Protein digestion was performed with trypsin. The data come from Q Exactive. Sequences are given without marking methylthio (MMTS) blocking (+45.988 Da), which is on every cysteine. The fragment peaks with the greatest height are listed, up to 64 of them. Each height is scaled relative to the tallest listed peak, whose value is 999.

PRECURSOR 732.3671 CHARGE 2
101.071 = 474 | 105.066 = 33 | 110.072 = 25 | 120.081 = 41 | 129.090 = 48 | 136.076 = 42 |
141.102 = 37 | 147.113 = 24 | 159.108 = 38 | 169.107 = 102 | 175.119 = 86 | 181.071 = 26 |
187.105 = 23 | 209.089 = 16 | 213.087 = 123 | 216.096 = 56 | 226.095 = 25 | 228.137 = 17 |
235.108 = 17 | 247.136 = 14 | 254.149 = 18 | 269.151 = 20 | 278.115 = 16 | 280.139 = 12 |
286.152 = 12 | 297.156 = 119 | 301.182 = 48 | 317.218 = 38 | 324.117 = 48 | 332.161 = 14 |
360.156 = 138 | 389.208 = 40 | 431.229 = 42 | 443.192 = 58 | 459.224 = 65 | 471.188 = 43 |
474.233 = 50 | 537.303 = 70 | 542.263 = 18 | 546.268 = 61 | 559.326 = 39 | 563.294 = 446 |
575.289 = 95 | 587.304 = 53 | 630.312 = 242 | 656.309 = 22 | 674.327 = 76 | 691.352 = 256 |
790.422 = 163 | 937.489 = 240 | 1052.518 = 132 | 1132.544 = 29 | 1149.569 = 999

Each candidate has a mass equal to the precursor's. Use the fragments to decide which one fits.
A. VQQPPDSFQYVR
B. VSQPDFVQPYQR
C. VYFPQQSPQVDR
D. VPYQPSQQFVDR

B: VSQPDFVQPYQR.

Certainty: 0.99
Fragment ions: [(1149.569, "y9"), (101.071, "Q immonium"), (563.294, "y4"), (691.352, "y5"), (630.312, "y10-18(2+)"), (937.489, "y7"), (790.422, "y6"), (360.156, "internal-PDF"), (1052.518, "y8"), (213.087, "internal-PD"), (297.156, "b3-18"), (575.289, "y9(2+)"), (175.119, "y1"), (459.224, "internal-PDFV"), (546.268, "y4-17"), (216.096, "internal-SQ"), (136.076, "Y immonium"), (120.081, "F immonium"), (1132.544, "y9-17"), (187.105, "b2"), (656.309, "b6-18"), (228.137, "internal-VQ"), (286.152, "y2-17")]